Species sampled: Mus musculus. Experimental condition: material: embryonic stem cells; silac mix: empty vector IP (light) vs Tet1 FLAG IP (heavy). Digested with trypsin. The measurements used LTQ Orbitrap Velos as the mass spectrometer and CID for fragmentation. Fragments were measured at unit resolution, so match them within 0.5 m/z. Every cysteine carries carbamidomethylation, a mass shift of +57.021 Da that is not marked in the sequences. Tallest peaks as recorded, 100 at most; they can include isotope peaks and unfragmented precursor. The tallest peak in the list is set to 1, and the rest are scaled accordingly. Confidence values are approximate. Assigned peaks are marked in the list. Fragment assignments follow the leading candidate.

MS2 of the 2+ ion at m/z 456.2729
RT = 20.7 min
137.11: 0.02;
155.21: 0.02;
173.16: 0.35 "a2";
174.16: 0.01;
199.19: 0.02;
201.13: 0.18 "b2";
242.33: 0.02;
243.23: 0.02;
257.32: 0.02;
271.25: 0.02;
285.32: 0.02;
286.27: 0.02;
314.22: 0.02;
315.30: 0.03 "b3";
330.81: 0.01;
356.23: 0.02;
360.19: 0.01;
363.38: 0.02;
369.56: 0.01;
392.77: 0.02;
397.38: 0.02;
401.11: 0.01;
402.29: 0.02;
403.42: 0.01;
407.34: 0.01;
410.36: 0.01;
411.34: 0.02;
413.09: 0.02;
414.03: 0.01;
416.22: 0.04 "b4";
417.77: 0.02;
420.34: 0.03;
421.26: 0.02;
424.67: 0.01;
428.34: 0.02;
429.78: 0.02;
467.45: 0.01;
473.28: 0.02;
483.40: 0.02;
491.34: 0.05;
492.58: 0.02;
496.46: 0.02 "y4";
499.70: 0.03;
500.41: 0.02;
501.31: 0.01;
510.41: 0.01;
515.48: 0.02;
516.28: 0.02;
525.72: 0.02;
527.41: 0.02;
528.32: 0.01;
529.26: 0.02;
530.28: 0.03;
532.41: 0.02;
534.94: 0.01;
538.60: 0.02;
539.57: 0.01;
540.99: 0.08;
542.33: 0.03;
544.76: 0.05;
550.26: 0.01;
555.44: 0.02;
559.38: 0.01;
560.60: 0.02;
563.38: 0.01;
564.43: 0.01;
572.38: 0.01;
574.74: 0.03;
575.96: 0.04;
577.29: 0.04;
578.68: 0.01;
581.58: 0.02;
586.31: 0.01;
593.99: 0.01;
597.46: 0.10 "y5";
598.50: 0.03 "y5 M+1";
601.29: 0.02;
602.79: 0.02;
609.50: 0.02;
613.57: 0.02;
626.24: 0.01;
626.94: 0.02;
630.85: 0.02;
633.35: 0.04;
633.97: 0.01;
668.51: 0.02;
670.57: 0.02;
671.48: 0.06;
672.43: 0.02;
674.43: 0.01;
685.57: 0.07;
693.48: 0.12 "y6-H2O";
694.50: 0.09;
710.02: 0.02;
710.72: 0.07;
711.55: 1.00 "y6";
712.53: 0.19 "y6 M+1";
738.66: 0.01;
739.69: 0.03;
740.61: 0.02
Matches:
#1 SINTEVLK[Label:13C(6)15N(2)] (confident)
Elemental formula: C33[13C]6H70N8[15N]2O14
Mass error: +10.7 ppm
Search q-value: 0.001
Protein: Probable helicase senataxin (Setx, A2AKX3)
Residues: 2027-2034
Observed mass: 910.531 Da
Order taken from the database: S1-I2, E5-K8